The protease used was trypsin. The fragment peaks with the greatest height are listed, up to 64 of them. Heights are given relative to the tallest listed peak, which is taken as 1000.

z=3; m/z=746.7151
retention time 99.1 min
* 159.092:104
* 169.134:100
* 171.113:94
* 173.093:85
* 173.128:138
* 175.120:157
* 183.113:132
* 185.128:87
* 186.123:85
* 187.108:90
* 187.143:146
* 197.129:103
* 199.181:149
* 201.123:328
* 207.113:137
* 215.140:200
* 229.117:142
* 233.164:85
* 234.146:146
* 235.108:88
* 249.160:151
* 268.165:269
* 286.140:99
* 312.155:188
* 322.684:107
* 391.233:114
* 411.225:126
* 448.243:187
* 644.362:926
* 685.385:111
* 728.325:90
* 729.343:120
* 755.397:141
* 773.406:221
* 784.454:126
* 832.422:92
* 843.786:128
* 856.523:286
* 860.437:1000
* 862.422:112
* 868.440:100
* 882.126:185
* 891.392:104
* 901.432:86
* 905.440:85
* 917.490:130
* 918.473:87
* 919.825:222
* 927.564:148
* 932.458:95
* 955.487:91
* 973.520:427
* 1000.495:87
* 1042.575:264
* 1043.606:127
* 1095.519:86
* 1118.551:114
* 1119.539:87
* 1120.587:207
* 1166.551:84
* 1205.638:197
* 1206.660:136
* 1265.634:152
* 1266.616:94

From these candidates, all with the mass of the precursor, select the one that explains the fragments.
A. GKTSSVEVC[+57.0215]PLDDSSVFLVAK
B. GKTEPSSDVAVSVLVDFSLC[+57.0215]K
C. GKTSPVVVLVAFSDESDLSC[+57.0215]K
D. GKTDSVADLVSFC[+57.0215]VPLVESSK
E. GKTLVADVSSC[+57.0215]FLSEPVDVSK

Best fit: E
Count the b and y ions that match: 1 for A, 3 for B, 1 for C, 2 for D and 13 for E.

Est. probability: 99%
Annotated peaks:
186.123 b2
234.146 y2
286.140 VAD internal
312.155 PVD internal
322.684 y6^2
411.225 PVDV internal
448.243 y4
644.362 y6
685.385 b7
755.397 y7-18
773.406 y7
784.454 b8
860.437 y8
973.520 y9
1118.551 b11
1120.587 y10
1265.634 b12